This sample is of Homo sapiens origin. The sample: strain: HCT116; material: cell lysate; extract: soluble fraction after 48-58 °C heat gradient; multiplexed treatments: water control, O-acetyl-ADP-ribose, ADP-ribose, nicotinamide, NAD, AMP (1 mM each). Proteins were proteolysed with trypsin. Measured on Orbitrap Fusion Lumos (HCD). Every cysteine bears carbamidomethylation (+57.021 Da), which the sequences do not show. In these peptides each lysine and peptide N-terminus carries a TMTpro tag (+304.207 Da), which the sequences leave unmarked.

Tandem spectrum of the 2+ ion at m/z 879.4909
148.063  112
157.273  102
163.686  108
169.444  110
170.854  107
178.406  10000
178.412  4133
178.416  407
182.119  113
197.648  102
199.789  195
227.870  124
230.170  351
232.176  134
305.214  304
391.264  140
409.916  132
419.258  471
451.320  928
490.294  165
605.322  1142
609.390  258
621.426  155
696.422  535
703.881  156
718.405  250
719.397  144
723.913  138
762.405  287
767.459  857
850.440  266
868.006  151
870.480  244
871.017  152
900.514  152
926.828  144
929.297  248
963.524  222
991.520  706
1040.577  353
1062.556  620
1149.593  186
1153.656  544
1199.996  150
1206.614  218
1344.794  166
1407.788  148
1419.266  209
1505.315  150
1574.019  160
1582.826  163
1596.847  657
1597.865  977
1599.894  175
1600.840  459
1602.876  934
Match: NADLCIASGTK (confidence 99%)
Modified residues: only the fixed ones | Theoretical neutral mass: 1756.9639 Da | Precursor error: +1.9 ppm | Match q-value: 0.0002 | Protein match: Recombining binding protein suppressor of hairless (RBPJ, Q06330) | Position in protein: 176-186 | Organism: Homo sapiens | Order taken from the database: C5-I6
Labelled peaks:
305.21 tag ion
391.26 a1
419.26 b1
451.32 y1
490.29 b2
605.32 b3
609.39 y3
696.42 y4
718.41 b4
767.46 y5
870.48 prec-H2O 2+
963.52 a6
991.52 b6
1040.58 y7
1062.56 b7
1149.59 b8
1153.66 y8
1206.61 b9